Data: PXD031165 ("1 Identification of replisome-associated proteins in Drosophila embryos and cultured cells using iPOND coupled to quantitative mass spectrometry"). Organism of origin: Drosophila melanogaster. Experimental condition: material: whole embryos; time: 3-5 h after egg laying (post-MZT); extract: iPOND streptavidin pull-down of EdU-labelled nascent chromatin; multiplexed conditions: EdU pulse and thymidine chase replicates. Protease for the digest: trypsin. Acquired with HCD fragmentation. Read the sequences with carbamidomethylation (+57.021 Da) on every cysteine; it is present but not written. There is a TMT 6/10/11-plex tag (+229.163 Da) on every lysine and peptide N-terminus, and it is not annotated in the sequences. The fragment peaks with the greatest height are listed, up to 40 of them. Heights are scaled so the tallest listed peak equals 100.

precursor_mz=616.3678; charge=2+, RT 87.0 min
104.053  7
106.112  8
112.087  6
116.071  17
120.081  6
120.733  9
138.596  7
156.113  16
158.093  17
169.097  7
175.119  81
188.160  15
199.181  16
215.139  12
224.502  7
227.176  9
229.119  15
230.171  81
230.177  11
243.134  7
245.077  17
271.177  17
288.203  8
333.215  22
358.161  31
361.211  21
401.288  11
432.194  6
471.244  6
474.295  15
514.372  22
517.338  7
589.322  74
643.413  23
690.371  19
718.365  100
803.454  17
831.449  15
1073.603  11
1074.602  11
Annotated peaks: 175.119: y1 +R | 288.203: y2 +I | 401.288: y3 +L | 514.372: y4 +I | 643.413: y5 +E | 361.211: b1 +M | 474.295: b2 +L | 589.322: b3 +D | 718.365: b4 +E | 831.449: b5 +I | 158.093: y1-NH3 | 271.177: y2-NH3 | 333.215: a1 | 690.371: a4 | 803.454: a5 | 199.181: internal IL-CO | 215.139: internal EI-CO | 227.176: internal IL | 229.119: internal LD | 243.134: internal EI | 245.077: internal DE | 358.161: internal LDE | 471.244: internal LDEI | 104.053: M immonium | 112.087: R-NH3 immonium | 230.171: tag ion
Proposed peptide: MLDEILIR (confidence 99%)
Mods: only the fixed ones; Molecular formula: C52[13C]4H99N12[15N]O15S; Monoisotopic mass: 1230.7209 Da; Precursor mass error: +0.1 ppm; Intensity explained: 83%; Source protein: Bifunctional lysine-specific demethylase and histidyl-hydroxylase NO66 (NO66, Q7K4H4); Location: 257-264; Measured neutral mass: 1230.721 Da